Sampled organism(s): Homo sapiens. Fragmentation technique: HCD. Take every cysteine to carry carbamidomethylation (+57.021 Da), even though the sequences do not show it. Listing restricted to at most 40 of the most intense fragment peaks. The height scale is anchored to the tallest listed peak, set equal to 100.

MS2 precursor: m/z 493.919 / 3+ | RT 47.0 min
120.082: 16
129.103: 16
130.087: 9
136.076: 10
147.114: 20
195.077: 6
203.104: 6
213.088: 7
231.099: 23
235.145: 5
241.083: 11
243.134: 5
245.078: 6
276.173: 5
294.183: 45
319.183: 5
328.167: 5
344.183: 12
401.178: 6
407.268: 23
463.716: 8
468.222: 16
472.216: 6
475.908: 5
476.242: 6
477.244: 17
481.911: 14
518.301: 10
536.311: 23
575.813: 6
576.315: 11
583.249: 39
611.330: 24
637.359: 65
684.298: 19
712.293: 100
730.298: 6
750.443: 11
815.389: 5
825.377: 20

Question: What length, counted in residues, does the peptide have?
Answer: The peptide has 12 residues.

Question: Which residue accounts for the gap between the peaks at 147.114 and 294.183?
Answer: The difference is 147.069, which corresponds to phenylalanine (F), residue mass 147.068.

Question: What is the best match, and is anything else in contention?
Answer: {"EEARDELTEIFK": "high"}

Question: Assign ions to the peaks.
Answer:
147.11  y1
294.18  y2
407.27  y3
536.31  y4
637.36  y5
319.18  y5 2+
750.44  y6
575.81  y9 2+
611.33  y10 2+
730.30  b6
129.10  y1-H2O
130.09  y1-NH3
276.17  y2-H2O
518.30  y4-H2O
241.08  b2-H2O
468.22  b4-H2O
583.25  b5-H2O
712.29  b6-H2O
825.38  b7-H2O
463.72  b8-H2O 2+
231.10  a2
243.13  internal-EL
245.08  internal-DE
344.18  internal-ELT
401.18  internal-RDE
472.22  internal-EARD
120.08  immonium F

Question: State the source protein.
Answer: Ubiquitin-associated domain-containing protein 1 (UBAC1, Q9BSL1), residues 268 to 279.